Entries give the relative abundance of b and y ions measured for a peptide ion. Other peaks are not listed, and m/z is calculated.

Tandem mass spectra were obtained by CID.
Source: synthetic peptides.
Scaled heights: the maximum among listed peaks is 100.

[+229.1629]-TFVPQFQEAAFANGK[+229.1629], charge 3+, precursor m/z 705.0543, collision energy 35
274.174	5	y(3)^2
331.218	3	b(1)
376.276	49	y(1)
383.226	5	y(5)^2
433.297	54	y(2)
454.264	3	y(7)^2
478.286	5	b(2)
518.785	3	y(8)^2
547.340	100	y(3)
577.355	74	b(3)
582.814	3	y(9)^2
618.377	82	y(4)
656.348	13	y(10)^2
720.378	3	y(11)^2
765.446	44	y(5)
768.904	21	y(12)^2
802.466	15	b(5)
818.438	10	y(13)^2
836.483	36	y(6)
891.972	28	y(14)^2
907.520	8	y(7)
949.534	18	b(6)
1036.562	3	y(8)
1077.593	8	b(7)
1206.636	5	b(8)
1277.673	5	b(9)
1348.710	8	b(10)

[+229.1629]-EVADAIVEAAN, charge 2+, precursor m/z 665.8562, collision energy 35
275.135	8	y(3)
404.178	25	y(4)
503.246	33	y(5)
529.318	75	b(3)
616.330	8	y(6)
644.345	17	b(4)
715.382	17	b(5)
828.466	100	b(6)
927.535	75	b(7)
1056.578	33	b(8)
1127.615	25	b(9)

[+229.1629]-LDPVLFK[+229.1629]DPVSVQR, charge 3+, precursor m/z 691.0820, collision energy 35
343.254	9	b(1)
458.281	100	b(2)
489.278	2	y(4)
555.334	1	b(3)
636.410	12	b(7)^2
652.880	3	y(9)^2
654.402	5	b(4)
693.924	3	b(8)^2
709.422	4	y(10)^2
767.486	3	b(5)
791.984	4	b(10)^2
800.426	3	y(7)
807.482	81	y(12)^2
835.500	2	b(11)^2
864.996	10	y(13)^2
885.034	4	b(12)^2
914.555	1	b(6)
949.064	14	b(13)^2
1157.684	3	y(8)

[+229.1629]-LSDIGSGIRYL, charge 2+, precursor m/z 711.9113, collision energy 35
295.165	2	y(2)
343.254	9	b(1)
430.286	5	b(2)
451.266	1	y(3)
545.313	100	b(3)
564.350	24	y(4)
621.372	3	y(5)
646.364	9	b(10)^2
658.397	8	b(4)
715.419	2	b(5)
765.425	12	y(7)
802.451	5	b(6)
859.472	10	b(7)
878.509	87	y(8)
972.556	7	b(8)
993.536	4	y(9)
1080.568	16	y(10)

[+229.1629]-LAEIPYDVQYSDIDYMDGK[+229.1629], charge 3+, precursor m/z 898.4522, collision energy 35
274.666	1	y(3)^2
343.254	5	b(1)
376.276	31	y(1)
414.291	4	b(2)
433.297	25	y(2)
479.231	1	y(6)^2
535.773	3	y(7)^2
543.334	12	b(3)
548.324	39	y(3)
593.287	4	y(8)^2
636.803	4	y(9)^2
656.418	100	b(4)
679.365	39	y(4)
718.334	9	y(10)^2
753.471	3	b(5)
782.364	5	y(11)^2
831.898	32	y(12)^2
842.428	26	y(5)
916.534	21	b(6)
957.455	47	y(6)
970.943	6	y(14)^2
1019.469	13	y(15)^2
1031.561	14	b(7)
1070.539	7	y(7)
1076.011	8	y(16)^2
1130.630	29	b(8)
1140.533	1	y(17)^2
1176.051	2	y(18)^2
1185.566	6	y(8)
1258.688	15	b(9)
1272.598	8	y(9)
1421.751	12	b(10)
1435.661	2	y(10)
1623.810	3	b(12)
1662.788	1	y(12)
1736.894	2	b(13)
1851.921	1	b(14)